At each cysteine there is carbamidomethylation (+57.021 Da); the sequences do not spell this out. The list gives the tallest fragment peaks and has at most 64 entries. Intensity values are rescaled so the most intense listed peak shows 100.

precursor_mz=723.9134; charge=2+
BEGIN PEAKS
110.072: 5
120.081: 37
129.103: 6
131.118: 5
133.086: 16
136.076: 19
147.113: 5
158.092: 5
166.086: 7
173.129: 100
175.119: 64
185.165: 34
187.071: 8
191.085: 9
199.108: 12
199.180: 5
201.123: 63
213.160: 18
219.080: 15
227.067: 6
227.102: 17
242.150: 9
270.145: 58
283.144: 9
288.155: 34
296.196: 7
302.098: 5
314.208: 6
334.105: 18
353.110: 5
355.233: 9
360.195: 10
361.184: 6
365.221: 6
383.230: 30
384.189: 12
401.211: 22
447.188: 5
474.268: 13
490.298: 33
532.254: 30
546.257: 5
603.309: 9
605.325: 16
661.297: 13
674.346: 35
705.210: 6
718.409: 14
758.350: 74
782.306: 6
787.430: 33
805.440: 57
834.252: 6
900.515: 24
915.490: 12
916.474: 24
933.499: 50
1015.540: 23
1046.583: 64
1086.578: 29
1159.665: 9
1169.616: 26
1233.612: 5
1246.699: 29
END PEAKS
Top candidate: SISILQSLDTTLR
Estimated confidence: almost certain, 99%
Formula: C62H111N17O22; Calculated mass: 1445.8090 Da; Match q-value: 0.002; Peptide ends: one end was not made by the enzyme; Residues whose order the peaks leave open: S1-I2, T10-L12
Fragment assignments:
173.129  a2+
175.119  y1+
1046.583  y9+
201.123  b2+
270.145  b3-H2O+
805.440  y7+
933.499  y8+
288.155  b3+
490.298  y4+
787.430  y7-H2O+
383.230  b4-H2O+
1246.699  y11+
916.474  y8-NH3+
605.325  y5+
718.409  y6+
915.490  y8-H2O+
242.150  internal-LQ
1159.665  y10+
355.233  internal-ILQ
296.196  internal-ISI-H2O
314.208  internal-ISI
158.092  y1-NH3+

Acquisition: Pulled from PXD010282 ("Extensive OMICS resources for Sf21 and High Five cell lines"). Species in the dataset: Spodoptera frugiperda and Trichoplusia ni. Conditions of this sample: strain: Sf21; material: cells; extract: tryptic peptides, high pH reversed-phase prefractionated; method: MaxQuant Andromeda peak list, HCD FTMS. Proteins were digested with trypsin. Note that fragments of known charge are reported as if singly charged.